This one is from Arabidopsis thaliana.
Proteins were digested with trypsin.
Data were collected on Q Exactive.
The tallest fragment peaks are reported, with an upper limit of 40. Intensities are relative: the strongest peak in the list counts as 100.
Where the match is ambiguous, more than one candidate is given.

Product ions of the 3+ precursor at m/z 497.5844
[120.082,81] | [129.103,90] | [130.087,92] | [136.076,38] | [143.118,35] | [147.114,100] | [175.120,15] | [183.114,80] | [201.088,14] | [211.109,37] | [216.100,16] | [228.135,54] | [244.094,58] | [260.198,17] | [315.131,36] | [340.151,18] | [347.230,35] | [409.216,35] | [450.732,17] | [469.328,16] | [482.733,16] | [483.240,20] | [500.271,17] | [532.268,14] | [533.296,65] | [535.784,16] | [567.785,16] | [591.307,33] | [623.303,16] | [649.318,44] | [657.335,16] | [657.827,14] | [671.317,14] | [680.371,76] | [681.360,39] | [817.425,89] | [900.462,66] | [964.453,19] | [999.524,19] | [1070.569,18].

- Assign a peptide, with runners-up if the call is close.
  LNEAVM[Oxidation]HFGESIK - 99%

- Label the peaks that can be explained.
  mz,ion
147.114,y1
260.198,y2
347.230,y3
533.296,y5
680.371,y6
817.425,y7
409.216,y7++
964.453,y8
482.733,y8++
532.268,y9++
567.785,y10++
228.135,b2
129.103,y1-H2O
130.087,y1-NH3
900.462,y8-CH4SO
450.732,y8-CH4SO++
999.524,y9-CH4SO
500.271,y9-CH4SO++
1070.569,y10-CH4SO
535.784,y10-CH4SO++
623.303,y11-H2O++
211.109,b2-NH3
340.151,b3-NH3
201.088,internal-EA
216.100,internal-NE-CO
244.094,internal-NE
315.131,internal-NEA
120.082,immonium F

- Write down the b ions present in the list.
  b2.

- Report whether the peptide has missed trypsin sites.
  Zero.